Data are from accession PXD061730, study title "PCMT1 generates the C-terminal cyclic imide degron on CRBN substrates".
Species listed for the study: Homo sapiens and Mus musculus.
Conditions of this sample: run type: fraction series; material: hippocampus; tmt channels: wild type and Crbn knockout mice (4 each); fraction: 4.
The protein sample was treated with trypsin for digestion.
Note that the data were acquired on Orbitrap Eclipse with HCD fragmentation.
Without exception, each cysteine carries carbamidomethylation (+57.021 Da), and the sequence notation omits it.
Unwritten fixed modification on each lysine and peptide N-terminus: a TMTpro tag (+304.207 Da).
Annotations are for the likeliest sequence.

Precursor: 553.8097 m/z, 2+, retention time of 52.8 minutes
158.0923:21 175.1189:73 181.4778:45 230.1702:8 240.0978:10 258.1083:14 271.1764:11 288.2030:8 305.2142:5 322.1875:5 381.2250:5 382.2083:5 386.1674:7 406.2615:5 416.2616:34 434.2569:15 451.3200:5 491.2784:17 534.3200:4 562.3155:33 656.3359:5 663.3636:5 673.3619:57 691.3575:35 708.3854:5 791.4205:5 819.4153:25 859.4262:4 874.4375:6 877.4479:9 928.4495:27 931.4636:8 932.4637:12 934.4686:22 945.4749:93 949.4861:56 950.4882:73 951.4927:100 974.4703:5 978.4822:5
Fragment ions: 158.0923 y1-NH3+, 175.1189 y1+, 240.0978 internal GAE-H2O, 258.1083 internal GAE, 271.1764 y2-NH3+, 288.2030 y2+, 305.2142 tag ion, 386.1674 internal GAEQ, 406.2615 a1+, 416.2616 y3+, 434.2569 b1+, 491.2784 b2+, 534.3200 a3+, 562.3155 b3+, 656.3359 y6-NH3+, 663.3636 a4+, 673.3619 y6+, 691.3575 b4+, 791.4205 a5+, 819.4153 b5+
ID: EGAEQLR, very high, 99%
Modifications: only the fixed ones | Formula: C40[13C]7H80N12[15N]2O16 | Calculated monoisotopic mass: 1105.6052 Da | Error: -0.3 ppm | Bond coverage: 6 of 6 | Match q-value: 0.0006 | Source protein: NEDD4-binding protein 3 (N4bp3, Q8C7U1) | Residues: 456-462 | Organism: Mus musculus | Order taken from the database: none